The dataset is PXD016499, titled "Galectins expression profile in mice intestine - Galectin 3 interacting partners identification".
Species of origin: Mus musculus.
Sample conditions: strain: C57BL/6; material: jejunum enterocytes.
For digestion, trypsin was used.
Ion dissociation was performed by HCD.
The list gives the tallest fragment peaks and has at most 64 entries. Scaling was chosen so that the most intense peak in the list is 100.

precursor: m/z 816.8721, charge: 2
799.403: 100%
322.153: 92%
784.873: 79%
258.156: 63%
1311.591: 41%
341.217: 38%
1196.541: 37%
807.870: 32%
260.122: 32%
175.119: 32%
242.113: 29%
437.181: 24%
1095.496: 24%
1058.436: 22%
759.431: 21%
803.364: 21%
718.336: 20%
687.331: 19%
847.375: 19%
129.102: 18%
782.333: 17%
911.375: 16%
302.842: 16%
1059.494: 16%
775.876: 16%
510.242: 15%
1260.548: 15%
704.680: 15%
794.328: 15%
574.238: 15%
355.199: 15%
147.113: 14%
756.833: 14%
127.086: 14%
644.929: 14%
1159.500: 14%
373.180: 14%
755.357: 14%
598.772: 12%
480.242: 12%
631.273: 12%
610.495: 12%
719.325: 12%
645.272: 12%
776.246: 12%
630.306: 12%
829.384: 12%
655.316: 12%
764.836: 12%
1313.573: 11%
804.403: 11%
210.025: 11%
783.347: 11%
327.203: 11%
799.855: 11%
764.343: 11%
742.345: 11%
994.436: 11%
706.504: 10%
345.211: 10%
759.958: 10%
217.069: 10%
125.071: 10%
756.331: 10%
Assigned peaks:
m/z 175.119: y1
m/z 322.153: y2
m/z 437.181: y3
m/z 574.238: y4
m/z 645.272: y5
m/z 782.333: y6
m/z 911.375: y7
m/z 1058.436: y8
m/z 1159.500: y9
m/z 1260.548: y10
m/z 260.122: b3
m/z 1059.494: b10
m/z 1311.591: b12
m/z 258.156: y2-CH4SO
m/z 373.180: y3-CH4SO
m/z 510.242: y4-CH4SO
m/z 718.336: y6-CH4SO
m/z 847.375: y7-CH4SO
m/z 1095.496: y9-CH4SO
m/z 1196.541: y10-CH4SO
m/z 242.113: b3-H2O
m/z 355.199: b4-H2O
m/z 784.873: p-CH4SO^2
m/z 807.870: p-H2O^2
Candidates:
* TGTITTFEHAHN(deam)M(ox)R	almost certain, 99%
Modified residues: deamidation on N12 and oxidation on M13 | Calculated monoisotopic mass: 1631.7362 Da | From protein: Elongation factor 2 (Eef2, P58252) | Protein's organism: Mus musculus | Order taken from the database: T1-T3